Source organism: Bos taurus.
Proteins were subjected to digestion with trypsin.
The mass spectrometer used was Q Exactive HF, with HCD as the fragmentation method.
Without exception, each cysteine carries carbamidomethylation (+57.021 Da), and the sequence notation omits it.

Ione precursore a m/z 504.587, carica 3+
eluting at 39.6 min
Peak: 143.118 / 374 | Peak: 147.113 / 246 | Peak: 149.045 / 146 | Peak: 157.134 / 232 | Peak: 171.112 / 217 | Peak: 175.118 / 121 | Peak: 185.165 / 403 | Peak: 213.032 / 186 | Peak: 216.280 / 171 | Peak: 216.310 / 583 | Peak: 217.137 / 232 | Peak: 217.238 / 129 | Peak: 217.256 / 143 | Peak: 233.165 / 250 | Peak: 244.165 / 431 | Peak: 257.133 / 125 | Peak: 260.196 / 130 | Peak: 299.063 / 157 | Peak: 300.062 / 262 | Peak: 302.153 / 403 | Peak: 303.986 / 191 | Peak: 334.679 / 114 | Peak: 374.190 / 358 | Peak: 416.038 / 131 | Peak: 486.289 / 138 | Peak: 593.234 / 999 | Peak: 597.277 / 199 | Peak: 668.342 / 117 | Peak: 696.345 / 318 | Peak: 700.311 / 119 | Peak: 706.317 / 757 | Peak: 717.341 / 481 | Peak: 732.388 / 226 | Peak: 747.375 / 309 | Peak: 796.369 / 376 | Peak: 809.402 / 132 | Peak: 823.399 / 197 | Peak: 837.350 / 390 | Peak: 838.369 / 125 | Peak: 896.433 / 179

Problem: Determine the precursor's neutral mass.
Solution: By the relation M = (m/z − 1.00728) × 3, M is 1510.739 Da.

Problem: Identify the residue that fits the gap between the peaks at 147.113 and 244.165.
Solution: Delta = 97.052; match: proline (P) (residue mass 97.053).

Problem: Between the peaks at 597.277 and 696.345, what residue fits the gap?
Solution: The distance between the peaks is 99.068, which fits the residue mass of valine (V), 99.068.

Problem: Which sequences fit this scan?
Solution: SPHFQVVNEETPK
Estimated confidence: 0.99

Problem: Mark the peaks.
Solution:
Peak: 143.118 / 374 [unassigned] | Peak: 147.113 / 246 [y1] | Peak: 149.045 / 146 [unassigned] | Peak: 157.134 / 232 [unassigned] | Peak: 171.112 / 217 [unassigned] | Peak: 175.118 / 121 [unassigned] | Peak: 185.165 / 403 [unassigned] | Peak: 213.032 / 186 [unassigned] | Peak: 216.280 / 171 [unassigned] | Peak: 216.310 / 583 [unassigned] | Peak: 217.137 / 232 [unassigned] | Peak: 217.238 / 129 [unassigned] | Peak: 217.256 / 143 [unassigned] | Peak: 233.165 / 250 [unassigned] | Peak: 244.165 / 431 [y2] | Peak: 257.133 / 125 [unassigned] | Peak: 260.196 / 130 [unassigned] | Peak: 299.063 / 157 [unassigned] | Peak: 300.062 / 262 [unassigned] | Peak: 302.153 / 403 [y5^2] | Peak: 303.986 / 191 [unassigned] | Peak: 334.679 / 114 [unassigned] | Peak: 374.190 / 358 [unassigned] | Peak: 416.038 / 131 [unassigned] | Peak: 486.289 / 138 [unassigned] | Peak: 593.234 / 999 [unassigned] | Peak: 597.277 / 199 [b5] | Peak: 668.342 / 117 [unassigned] | Peak: 696.345 / 318 [b6] | Peak: 700.311 / 119 [y6-17] | Peak: 706.317 / 757 [unassigned] | Peak: 717.341 / 481 [y6] | Peak: 732.388 / 226 [unassigned] | Peak: 747.375 / 309 [unassigned] | Peak: 796.369 / 376 [unassigned] | Peak: 809.402 / 132 [unassigned] | Peak: 823.399 / 197 [unassigned] | Peak: 837.350 / 390 [unassigned] | Peak: 838.369 / 125 [unassigned] | Peak: 896.433 / 179 [unassigned]